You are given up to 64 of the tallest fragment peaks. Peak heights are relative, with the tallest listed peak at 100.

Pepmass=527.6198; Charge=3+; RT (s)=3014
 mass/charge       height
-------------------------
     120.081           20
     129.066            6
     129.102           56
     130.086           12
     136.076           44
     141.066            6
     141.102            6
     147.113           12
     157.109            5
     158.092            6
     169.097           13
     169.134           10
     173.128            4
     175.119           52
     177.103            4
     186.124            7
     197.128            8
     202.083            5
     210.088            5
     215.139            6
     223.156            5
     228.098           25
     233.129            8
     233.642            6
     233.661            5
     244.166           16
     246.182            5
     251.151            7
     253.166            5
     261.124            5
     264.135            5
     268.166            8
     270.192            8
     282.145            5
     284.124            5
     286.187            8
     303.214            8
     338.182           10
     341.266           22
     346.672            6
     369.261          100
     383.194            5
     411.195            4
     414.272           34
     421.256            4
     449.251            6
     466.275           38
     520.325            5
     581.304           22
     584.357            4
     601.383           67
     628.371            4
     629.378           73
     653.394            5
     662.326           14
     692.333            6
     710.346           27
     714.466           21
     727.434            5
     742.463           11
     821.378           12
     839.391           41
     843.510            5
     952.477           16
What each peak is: {"136.076": "immonium Y", "157.109": "y1-H2O", "158.092": "y1-NH3", "169.134": "internal VP-CO", "175.119": "y1", "197.128": "internal VP", "233.129": "internal PY-CO", "233.642": "y3^2", "233.661": "b4^2", "253.166": "b2-NH3", "261.124": "internal PY", "270.192": "b2", "286.187": "y2-NH3", "303.214": "y2", "341.266": "a3", "346.672": "y5-H2O^2", "369.261": "b3", "411.195": "y6-H2O^2", "449.251": "y3-NH3", "466.275": "y3", "581.304": "y4", "601.383": "a5", "629.378": "b5", "692.333": "y5-H2O", "710.346": "y5", "714.466": "a6", "742.463": "b6", "821.378": "y6-H2O", "839.391": "y6", "952.477": "y7"}
Best candidate: RLVPYLEEDYKR
Est. probability: 99%
Modifications: none
Elemental formula: C72H113N19O21
Bonds covered: 10 of 11
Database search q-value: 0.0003
Protein match: Ornithine cyclodeaminase (arcB, Q73J22)
Position in protein: 27-38
Stretches of unproven order: R1-L2

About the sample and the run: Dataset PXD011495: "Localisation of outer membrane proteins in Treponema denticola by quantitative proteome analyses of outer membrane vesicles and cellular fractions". Material from Treponema denticola ATCC 35405 was analysed. Label-free proteomics of Treponema denticola outer membrane vesicles and cellular fractions to localise outer membrane proteins and lipoproteins. Whole cell samples are compared with other fractions across replicates. Sample details: strain: ATCC 35405. The protein sample was treated with trypsin for digestion. Acquisition: HCD on Q Exactive.